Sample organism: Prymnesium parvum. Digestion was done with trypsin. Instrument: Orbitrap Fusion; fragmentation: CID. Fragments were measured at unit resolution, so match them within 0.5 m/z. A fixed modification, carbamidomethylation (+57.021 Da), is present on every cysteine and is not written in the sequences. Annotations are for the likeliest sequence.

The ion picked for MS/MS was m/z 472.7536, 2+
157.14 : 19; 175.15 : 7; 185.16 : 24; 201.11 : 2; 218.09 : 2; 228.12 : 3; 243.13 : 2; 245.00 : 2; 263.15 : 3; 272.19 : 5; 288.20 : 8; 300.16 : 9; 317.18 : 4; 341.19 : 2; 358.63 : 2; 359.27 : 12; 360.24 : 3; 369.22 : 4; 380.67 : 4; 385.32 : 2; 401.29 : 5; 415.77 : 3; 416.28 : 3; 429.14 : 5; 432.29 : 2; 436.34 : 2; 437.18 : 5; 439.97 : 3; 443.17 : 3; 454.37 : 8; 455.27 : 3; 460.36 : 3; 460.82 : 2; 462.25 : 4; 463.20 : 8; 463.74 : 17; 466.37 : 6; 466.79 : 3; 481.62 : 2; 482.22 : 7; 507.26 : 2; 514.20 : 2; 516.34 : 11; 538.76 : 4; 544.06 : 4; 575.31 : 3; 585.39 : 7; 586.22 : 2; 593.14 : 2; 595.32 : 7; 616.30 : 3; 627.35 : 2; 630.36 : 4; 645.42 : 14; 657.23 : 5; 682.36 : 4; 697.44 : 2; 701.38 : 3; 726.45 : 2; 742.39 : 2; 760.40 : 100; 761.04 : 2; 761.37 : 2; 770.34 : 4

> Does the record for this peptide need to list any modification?
Nope.

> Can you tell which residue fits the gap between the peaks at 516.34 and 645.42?
That is a gap of 129.08, so it matches glutamate (E) (residue mass 129.04).

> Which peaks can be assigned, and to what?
{"175.15": "y1 +R", "288.20": "y2 +L", "401.29": "y3 +I", "516.34": "y4 +D", "645.42": "y5 +E", "760.40": "y6 +D", "185.16": "b2 +AL", "300.16": "b3 +D", "429.14": "b4 +E", "657.23": "b6 +DI", "770.34": "b7 +L", "627.35": "y5-H2O", "272.19": "a3", "157.14": "a2 or y1-H2O", "463.74": "parent-H2O++"}

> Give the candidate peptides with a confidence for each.
ALDEDILR
Confidence: 99%

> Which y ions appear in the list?
y1, y2, y3, y4, y5 and y6.

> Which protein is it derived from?
Vps53 N-terminal domain-containing protein (AB1Y20_009447, A0AB34K1H0), residues 76 to 83.

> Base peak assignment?
You are looking at y6 at m/z 760.40, which corresponds to the last 6 residues (DEDILR), charge 1+.

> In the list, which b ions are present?
b2, b3, b4, b6 and b7.